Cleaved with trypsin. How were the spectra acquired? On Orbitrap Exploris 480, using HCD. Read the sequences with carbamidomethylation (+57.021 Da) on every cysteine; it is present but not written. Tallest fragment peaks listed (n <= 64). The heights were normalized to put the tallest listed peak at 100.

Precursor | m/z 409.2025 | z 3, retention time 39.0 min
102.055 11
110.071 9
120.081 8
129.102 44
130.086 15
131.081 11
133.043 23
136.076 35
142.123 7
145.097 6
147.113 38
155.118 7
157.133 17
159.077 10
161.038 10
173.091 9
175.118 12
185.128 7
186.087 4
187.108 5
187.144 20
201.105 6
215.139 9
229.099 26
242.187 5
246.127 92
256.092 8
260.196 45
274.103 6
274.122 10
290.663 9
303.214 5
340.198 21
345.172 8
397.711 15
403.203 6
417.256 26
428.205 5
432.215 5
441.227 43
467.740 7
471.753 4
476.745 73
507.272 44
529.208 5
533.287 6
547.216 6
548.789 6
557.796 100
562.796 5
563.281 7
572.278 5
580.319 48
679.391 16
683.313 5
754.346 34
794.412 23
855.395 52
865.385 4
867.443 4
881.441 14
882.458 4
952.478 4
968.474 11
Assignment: CIASDVYNKR
Conf.: high, 99%
PTMs: only the fixed ones
Molecular formula: C51H84N16O17S
Theoretical neutral mass: 1224.5921 Da
Mass error: -5.2 ppm
Bond coverage: 9 of 9
Order taken from the database: none
Peak assignments: int AS-28 at 131.081, a1 at 133.043, imm Y at 136.076, int IA-28 at 157.133, int AS at 159.077, y1 at 175.118, int IA at 185.128, a2 at 246.127, int ASD-18 at 256.092, int ASD at 274.103, b2 at 274.122, y4(2+) at 290.663, y2 at 303.214, y5(2+) at 340.198, y6(2+) at 397.711, prec-18(3+) at 403.203, y3 at 417.256, y7(2+) at 441.227, y8-18(2+) at 467.740, y8(2+) at 476.745, b5-18 at 529.208, y9(2+) at 533.287, b5 at 547.216, y4 at 580.319, y5 at 679.391, y6 at 794.412, y7 at 881.441, y8 at 952.478